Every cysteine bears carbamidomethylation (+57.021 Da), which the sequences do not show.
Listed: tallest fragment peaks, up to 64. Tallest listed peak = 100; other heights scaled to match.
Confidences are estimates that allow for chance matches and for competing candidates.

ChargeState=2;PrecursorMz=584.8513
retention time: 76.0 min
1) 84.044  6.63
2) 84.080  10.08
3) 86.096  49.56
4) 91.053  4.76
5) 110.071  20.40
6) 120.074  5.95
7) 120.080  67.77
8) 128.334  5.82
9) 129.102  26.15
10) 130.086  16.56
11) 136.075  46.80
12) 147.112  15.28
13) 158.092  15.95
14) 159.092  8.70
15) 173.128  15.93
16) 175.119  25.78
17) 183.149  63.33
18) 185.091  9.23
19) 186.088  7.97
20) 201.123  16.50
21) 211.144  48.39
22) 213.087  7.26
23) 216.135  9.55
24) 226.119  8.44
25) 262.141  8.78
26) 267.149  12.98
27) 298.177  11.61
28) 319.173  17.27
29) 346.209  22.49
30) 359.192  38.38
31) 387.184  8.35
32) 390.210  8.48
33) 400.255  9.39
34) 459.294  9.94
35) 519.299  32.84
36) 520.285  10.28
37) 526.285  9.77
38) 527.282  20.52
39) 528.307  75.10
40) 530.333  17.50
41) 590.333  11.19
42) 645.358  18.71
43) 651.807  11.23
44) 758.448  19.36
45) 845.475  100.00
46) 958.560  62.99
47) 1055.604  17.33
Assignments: y8 at 845.475, y10^2+ at 528.307, a2 at 183.149, y9 at 958.560, imm L/I at 86.096, b2 at 211.144, y10-18^2+ at 519.299, y1-18 at 129.102, y3 at 346.209, y7 at 758.448, y6 at 645.358, y5 at 530.333, y10 at 1055.604, y1-17 at 130.086, LS internal at 201.123, LS-28 internal at 173.128, y1 at 147.112, PLS internal at 298.177, imm K-17 at 84.080, y4 at 459.294, PLSLD internal at 526.285, imm Q-17 at 84.044
Interpretation: LPLSLDAIAQK (almost certain)
Modified residues: none
Intensity explained: 62%
Protein match: Formin FRM2 (FRM2, A0A125YM16)
Location: 3516-3526

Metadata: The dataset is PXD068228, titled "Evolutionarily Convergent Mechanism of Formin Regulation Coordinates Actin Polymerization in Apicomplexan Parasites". The biological material was derived from Toxoplasma gondii ME49. The protein sample was treated with trypsin for digestion. The data come from Orbitrap Eclipse.